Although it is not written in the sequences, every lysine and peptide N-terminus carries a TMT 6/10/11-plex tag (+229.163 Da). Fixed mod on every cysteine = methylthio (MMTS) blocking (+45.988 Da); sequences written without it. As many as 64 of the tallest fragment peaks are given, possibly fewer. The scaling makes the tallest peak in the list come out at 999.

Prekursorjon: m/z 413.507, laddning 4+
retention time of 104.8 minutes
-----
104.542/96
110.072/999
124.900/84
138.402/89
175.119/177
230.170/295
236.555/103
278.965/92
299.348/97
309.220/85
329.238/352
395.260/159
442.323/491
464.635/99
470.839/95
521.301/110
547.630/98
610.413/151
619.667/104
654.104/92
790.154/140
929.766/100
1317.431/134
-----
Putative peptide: VLPAHDASKVR - 99%
Mods: only the fixed ones | Formula: C68[13C]8H129N19[15N]2O19 | Monoisotopic mass: 1649.9983 Da | Cleavages seen: 5 of 10 | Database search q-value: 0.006 | Protein: Filamin C (FLNC, A0A5F9DNN5) | Protein positions: 1436-1446 | Species: Oryctolagus cuniculus | Stretches of unproven order: P3-A4, H5-D6, A7-V10
Fragment annotation: H immonium 110.072 | y(1)+ 175.119 | cleaved tag 230.170 | b(1)+ 329.238 | y(5)++ 395.260 | b(2)+ 442.323 | y(7)++ 521.301 | b(4)+ 610.413

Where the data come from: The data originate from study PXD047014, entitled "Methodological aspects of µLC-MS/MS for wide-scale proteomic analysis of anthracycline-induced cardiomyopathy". The sample was taken from Oryctolagus cuniculus. LV myocardium lysed in SDC/urea, TCEP/MMTS, acetone precipitation, Lys-C/trypsin digestion, TMT 10-plex labelling and pooling, high-pH reversed-phase fractionation, microflow (HALO C18, 1 mm) or nanoflow LC on Q Exactive Plus, positive mode MS2. Conditions of this sample: strain: New Zealand White; material: left ventricular myocardium; tmt channels: daunorubicin-treated and saline control, 3 animals each. Enzymatic digestion was performed using trypsin. Dissociation method: HCD.